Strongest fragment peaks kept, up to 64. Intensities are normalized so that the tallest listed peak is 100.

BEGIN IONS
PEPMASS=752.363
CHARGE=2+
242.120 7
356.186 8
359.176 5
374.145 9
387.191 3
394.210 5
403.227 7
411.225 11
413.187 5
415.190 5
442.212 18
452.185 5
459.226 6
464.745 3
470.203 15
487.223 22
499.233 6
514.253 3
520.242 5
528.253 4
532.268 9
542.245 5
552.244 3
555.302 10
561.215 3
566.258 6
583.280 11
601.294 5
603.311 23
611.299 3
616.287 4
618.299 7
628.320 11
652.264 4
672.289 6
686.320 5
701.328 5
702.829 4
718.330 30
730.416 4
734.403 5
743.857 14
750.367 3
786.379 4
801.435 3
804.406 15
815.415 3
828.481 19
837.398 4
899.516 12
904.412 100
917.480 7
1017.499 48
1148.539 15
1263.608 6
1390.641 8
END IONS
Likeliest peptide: IGANMIWDAEK(+100.02)R
Match confidence: probable
Elemental formula: C65H102N18O21S
Backbone bonds with an ion: 8 of 11
Order taken from the database: G2-N4, K11-R12
Peak assignments: 403.227 is y_2, 532.268 is y_3, 603.311 is y_4, 718.330 is y_5, 904.412 is y_6, 1017.499 is y_7, 1148.539 is y_8, 1390.641 is y_11, 356.186 is b_4, 514.253 is y_3-H2O, 566.258 is y_8-NH3²⁺, 470.203 is b_5-NH3, 583.280 is b_6-NH3, 743.857 is precursor-NH3²⁺, 359.176 is NMI internal, 374.145 is GANM internal

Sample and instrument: The protease here was trypsin.